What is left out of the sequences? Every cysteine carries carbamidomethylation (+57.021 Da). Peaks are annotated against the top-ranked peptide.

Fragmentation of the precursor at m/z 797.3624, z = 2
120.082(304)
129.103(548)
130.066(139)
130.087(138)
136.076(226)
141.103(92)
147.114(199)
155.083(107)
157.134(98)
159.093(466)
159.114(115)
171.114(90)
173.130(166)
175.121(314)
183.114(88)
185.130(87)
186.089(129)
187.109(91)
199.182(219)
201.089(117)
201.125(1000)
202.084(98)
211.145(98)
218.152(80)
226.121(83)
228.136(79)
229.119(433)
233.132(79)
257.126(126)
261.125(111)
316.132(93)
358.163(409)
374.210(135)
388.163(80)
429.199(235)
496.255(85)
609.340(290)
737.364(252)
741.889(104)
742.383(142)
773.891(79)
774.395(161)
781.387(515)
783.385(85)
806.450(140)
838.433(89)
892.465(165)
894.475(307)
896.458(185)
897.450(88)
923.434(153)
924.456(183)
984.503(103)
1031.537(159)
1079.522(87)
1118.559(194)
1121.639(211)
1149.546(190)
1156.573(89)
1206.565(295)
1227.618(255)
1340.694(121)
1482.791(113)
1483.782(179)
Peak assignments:
136.076  Imm-Y
159.093  Imm-W
175.121  y1
202.084  b2
388.163  b3
737.364  y7
923.434  y8
1149.546  y10
1206.565  y11
Peptide: NSWGPEWGEGGYVR
Posterior probability: 0.90
Modified residues: none | Formula: C72H96N20O22 | Monoisotopic mass: 1592.7008 Da | Mass error: +5.9 ppm | Cleavages seen: 6 of 13

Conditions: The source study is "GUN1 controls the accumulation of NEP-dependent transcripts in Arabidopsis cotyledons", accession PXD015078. Sample source (organism): Arabidopsis thaliana. The proteins were cleaved with trypsin. Acquisition was done on Q Exactive.